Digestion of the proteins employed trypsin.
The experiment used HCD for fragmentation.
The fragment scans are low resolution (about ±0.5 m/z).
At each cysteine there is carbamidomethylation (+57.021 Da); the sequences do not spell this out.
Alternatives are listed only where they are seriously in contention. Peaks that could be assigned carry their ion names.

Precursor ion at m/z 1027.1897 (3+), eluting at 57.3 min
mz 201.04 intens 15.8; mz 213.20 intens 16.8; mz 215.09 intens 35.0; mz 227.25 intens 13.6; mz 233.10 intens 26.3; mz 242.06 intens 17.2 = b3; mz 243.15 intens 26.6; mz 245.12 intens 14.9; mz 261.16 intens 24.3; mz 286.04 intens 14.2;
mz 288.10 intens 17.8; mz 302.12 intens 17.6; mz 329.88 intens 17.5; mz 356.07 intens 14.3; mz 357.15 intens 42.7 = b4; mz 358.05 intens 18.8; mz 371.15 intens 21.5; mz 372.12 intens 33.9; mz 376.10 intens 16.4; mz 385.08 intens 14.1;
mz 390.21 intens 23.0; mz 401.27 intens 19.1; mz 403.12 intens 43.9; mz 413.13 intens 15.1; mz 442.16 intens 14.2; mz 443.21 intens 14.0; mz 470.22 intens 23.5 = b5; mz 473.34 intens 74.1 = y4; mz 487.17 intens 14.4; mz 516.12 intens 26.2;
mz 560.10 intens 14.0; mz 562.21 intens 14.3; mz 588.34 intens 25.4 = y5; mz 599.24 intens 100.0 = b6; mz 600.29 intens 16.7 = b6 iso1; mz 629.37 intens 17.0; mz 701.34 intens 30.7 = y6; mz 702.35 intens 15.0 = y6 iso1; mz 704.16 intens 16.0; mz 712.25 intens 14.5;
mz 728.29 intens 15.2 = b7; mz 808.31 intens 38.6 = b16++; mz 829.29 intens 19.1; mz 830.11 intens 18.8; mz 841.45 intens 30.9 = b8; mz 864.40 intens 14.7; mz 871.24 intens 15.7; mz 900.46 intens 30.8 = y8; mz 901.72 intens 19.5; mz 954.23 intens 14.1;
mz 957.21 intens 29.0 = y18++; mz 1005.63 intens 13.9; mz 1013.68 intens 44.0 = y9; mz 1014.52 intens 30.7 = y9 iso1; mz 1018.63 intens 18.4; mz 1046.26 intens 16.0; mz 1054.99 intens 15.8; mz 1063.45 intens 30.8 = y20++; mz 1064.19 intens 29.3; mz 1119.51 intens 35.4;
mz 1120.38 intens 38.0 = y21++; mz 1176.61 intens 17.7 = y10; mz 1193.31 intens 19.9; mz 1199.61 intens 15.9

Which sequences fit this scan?
AAVDIEELLVNGDTSSSDSYLAQLDGIRK
How sure: secure, 99%

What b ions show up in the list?
b3, b4, b5, b6, b7, b8 and b16.

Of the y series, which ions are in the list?
y4, y5, y6, y8, y9, y10, y18, y20 and y21.

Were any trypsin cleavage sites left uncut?
The number of missed sites is 1: after R28.

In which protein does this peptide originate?
Putative prophage capsid protein YqbE (yqbE, P45921), residues 128 to 156.